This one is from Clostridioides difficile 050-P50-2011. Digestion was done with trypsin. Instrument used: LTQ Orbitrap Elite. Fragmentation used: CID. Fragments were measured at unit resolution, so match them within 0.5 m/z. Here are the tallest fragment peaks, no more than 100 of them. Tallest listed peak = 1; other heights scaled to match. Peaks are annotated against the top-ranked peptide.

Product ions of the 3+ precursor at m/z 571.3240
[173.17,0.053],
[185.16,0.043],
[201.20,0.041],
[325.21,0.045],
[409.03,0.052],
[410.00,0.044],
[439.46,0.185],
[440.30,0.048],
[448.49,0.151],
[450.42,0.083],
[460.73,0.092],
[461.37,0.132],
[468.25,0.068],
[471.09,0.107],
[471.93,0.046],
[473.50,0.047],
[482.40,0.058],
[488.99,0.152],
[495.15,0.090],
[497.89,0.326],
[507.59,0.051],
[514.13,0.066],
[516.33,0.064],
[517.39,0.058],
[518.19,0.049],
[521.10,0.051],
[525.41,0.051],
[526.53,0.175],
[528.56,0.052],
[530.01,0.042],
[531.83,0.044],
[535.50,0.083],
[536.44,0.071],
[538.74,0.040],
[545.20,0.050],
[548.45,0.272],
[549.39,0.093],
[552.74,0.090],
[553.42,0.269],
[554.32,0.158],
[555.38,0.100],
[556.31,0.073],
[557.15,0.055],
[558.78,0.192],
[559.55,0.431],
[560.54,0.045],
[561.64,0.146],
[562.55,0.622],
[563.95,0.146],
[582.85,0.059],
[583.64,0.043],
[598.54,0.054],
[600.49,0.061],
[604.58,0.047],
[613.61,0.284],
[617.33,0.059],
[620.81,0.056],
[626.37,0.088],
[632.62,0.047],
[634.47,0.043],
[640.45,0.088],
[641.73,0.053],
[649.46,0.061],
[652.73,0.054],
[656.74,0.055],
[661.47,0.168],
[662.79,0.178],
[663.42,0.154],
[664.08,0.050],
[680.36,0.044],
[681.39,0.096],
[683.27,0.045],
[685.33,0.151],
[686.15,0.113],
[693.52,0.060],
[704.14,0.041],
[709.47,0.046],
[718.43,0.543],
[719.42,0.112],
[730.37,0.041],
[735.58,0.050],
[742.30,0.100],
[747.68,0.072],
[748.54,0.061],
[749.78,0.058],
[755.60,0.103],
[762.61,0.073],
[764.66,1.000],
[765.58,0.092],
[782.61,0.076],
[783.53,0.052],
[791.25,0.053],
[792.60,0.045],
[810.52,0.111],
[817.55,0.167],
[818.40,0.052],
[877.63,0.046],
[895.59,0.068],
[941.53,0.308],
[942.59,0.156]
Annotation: 461.37: y4, 548.45: y5 +S, 661.47: y6 +I, 718.43: y7 +G, 817.55: y8 +V, 764.66: y16(2+), 185.16: b2 +AI, 681.39: b8, 782.61: b9 +T, 895.59: b10 +I, 448.49: b10(2+), 497.89: b11(2+) +V, 526.53: b12(2+) +G, 626.37: b14(2+) +IS, 201.20: y2-NH3, 563.95: y11-H2O(2+), 663.42: b8-H2O, 877.63: b10-H2O, 439.46: b10-H2O(2+), 488.99: b11-H2O(2+), 549.39: y5 isotope, 719.42: y7 isotope, 818.40: y8 isotope
Best match: AISAPAGLTIVGISQDAK
Posterior probability: 99%
Close rivals: none close
PTMs: none
Molecular formula: C75H130N20O25
Cleavages seen: 8 of 17
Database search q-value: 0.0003
Residues whose order the peaks leave open: A1-I2, S3-L8, Q15-K18